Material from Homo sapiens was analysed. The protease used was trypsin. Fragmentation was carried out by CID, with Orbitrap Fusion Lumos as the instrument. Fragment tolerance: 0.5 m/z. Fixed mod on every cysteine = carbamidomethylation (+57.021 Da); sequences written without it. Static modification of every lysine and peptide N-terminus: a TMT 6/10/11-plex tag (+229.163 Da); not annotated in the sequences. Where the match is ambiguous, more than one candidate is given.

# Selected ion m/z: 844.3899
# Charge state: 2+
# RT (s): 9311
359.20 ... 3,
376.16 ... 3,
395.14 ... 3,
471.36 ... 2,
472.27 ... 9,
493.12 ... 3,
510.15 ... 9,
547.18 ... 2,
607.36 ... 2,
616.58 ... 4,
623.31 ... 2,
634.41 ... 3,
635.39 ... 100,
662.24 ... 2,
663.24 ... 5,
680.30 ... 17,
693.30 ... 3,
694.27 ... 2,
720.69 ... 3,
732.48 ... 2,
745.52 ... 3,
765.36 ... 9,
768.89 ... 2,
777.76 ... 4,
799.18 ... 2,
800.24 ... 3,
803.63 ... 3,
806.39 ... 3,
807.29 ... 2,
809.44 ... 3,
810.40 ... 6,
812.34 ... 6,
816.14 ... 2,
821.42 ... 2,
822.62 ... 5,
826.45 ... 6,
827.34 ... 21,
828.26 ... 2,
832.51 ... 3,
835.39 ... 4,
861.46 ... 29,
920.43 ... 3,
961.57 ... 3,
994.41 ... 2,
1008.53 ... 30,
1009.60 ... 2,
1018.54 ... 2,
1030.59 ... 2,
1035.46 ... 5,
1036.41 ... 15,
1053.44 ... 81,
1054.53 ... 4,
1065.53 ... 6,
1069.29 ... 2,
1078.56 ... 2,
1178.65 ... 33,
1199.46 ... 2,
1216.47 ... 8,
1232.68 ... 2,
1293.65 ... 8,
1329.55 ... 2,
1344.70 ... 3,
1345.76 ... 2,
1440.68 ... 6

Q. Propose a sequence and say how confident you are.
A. ELYPEFGLDM[Oxidation]ND
Match probability: 99%

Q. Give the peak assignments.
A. [(359.20, "b1"), (395.14, "y3"), (472.27, "b2"), (493.12, "y4-NH3"), (510.15, "y4"), (607.36, "a3"), (623.31, "y5"), (635.39, "b3"), (662.24, "y6-H2O"), (663.24, "y6-NH3"), (680.30, "y6"), (809.44, "y7-H2O"), (827.34, "y7"), (828.26, "y7 isotope"), (835.39, "prec-H2O++"), (861.46, "b5"), (1008.53, "b6"), (1009.60, "b6 isotope"), (1035.46, "y9-H2O"), (1036.41, "y9-NH3"), (1053.44, "y9"), (1054.53, "y9 isotope"), (1065.53, "b7"), (1178.65, "b8"), (1216.47, "y10"), (1293.65, "b9"), (1329.55, "y11"), (1440.68, "b10")]